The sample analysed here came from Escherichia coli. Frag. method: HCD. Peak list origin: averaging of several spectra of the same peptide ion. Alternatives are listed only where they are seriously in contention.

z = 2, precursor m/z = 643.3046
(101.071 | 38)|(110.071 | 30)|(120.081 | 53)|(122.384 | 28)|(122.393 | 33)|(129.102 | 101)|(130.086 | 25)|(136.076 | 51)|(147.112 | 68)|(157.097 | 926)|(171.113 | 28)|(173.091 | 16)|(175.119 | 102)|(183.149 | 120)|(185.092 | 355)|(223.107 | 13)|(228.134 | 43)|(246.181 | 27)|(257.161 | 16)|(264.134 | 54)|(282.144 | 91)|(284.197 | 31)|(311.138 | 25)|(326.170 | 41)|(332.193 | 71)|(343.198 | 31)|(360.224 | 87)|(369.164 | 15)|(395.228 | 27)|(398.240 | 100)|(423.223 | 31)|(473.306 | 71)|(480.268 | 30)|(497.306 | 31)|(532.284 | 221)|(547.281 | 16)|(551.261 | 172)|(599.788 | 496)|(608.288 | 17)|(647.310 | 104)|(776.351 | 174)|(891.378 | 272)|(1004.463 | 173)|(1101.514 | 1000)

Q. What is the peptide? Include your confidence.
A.
* SPPLDEDGNSVR, 99%

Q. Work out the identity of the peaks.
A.
a(2): 157.10
y(1): 175.12
b(2): 185.09
y(2)-NH3: 257.16
b(3)-H2O: 264.13
b(3): 282.14
internal PLD: 326.17
b(4): 395.23
internal PPLD: 423.22
y(5): 532.28
y(10)^2: 551.26
y(11)^2: 599.79
y(6): 647.31
y(7): 776.35
y(8): 891.38
y(9): 1004.46
y(10): 1101.51

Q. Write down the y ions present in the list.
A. y1, y5, y6, y7, y8, y9, y10 and y11.